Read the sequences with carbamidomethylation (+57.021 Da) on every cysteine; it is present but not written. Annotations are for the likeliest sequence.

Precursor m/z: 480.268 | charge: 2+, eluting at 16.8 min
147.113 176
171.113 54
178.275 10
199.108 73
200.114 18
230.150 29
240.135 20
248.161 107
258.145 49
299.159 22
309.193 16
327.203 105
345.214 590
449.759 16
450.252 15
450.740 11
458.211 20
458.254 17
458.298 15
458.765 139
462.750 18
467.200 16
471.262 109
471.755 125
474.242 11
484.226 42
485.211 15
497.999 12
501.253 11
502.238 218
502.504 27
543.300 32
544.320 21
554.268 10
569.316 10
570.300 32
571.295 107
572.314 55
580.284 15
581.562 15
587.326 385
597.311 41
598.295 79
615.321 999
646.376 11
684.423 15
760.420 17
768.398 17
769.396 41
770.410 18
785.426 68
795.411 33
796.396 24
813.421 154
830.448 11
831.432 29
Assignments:
| m/z | ion |
|---|---|
| 147.113 | y1 +K |
| 248.161 | y2 +T |
| 345.214 | y3 +P |
| 458.298 | y4 +I |
| 646.376 | y6 +ST |
| 760.420 | y7 +N |
| 200.114 | b1 +[Carbamyl]-R |
| 502.238 | b4 +NST |
| 615.321 | b5 +I |
| 813.421 | b7 +PT |
| 230.150 | y2-H2O |
| 327.203 | y3-H2O |
| 484.226 | b4-H2O |
| 485.211 | b4-NH3 |
| 597.311 | b5-H2O |
| 598.295 | b5-NH3 |
| 299.159 | b5-H2O++ |
| 795.411 | b7-H2O |
| 796.396 | b7-NH3 |
| 474.242 | a4 |
| 587.326 | a5 |
| 785.426 | a7 |
| 471.262 | prec-H2O++ |
| 471.755 | prec-NH3++ |
| 171.113 | internal PT-CO |
| 199.108 | internal PT |
What it could be:
  [Carbamyl]-RNSTIPTK (confidence 0.90)
Chemical formula: C39H70N14O14; Calculated mass: 958.5196 Da; Explained intensity: 81%; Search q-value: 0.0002; Neutral mass: 958.521 Da; Order not shown by the fragments: S3-T4

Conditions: The study's record names Homo sapiens and Mus musculus. Enzyme used for proteolysis: trypsin. Mass spectrometer: Orbitrap Fusion Lumos. Fragmentation method: HCD.